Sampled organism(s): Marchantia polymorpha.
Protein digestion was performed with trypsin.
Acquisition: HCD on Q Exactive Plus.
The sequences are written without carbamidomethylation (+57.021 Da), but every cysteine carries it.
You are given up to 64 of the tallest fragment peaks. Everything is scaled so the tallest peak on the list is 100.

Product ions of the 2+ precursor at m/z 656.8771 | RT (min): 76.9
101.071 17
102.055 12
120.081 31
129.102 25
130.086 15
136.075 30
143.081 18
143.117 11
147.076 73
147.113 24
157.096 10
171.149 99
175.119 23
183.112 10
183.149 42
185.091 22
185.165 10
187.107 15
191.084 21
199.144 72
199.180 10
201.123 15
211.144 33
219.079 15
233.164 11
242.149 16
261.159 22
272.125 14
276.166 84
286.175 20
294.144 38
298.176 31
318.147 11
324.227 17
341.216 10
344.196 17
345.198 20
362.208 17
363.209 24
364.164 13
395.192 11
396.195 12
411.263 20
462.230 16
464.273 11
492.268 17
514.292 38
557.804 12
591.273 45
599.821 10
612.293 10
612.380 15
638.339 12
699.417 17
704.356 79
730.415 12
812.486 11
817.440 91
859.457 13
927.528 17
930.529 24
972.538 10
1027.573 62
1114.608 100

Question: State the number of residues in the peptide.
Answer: Length: 12 residues.

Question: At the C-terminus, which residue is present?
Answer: That is arginine (R).

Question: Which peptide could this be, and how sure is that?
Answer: VVSPILLEADTR
Confidence: 0.99
Other possibilities: none

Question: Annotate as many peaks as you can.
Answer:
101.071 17 ?
102.055 12 immonium E
120.081 31 ?
129.102 25 ?
130.086 15 ?
136.075 30 ?
143.081 18 ?
143.117 11 ?
147.076 73 ?
147.113 24 ?
157.096 10 int SP-28
171.149 99 a2
175.119 23 y1
183.112 10 ?
183.149 42 int PI-28
185.091 22 int SP
185.165 10 ?
187.107 15 int VS
191.084 21 ?
199.144 72 b2
199.180 10 ?
201.123 15 ?
211.144 33 int PI
219.079 15 ?
233.164 11 ?
242.149 16 ?
261.159 22 ?
272.125 14 ?
276.166 84 y2
286.175 20 b3
294.144 38 ?
298.176 31 int SPI
318.147 11 ?
324.227 17 int PIL
341.216 10 ?
344.196 17 ?
345.198 20 ?
362.208 17 ?
363.209 24 ?
364.164 13 ?
395.192 11 ?
396.195 12 ?
411.263 20 ?
462.230 16 y4
464.273 11 ?
492.268 17 ?
514.292 38 y9(2+)
557.804 12 y10(2+)
591.273 45 y5
599.821 10 ?
612.293 10 ?
612.380 15 ?
638.339 12 ?
699.417 17 ?
704.356 79 y6
730.415 12 ?
812.486 11 ?
817.440 91 y7
859.457 13 ?
927.528 17 ?
930.529 24 y8
972.538 10 ?
1027.573 62 y9
1114.608 100 y10

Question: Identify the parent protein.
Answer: Vacuolar protein sorting-associated protein 54 C-terminal domain-containing protein (Mp_5g09490, A0AAF6BGL7), residues 1053 to 1064 (not unique: other genes encoding it, 1).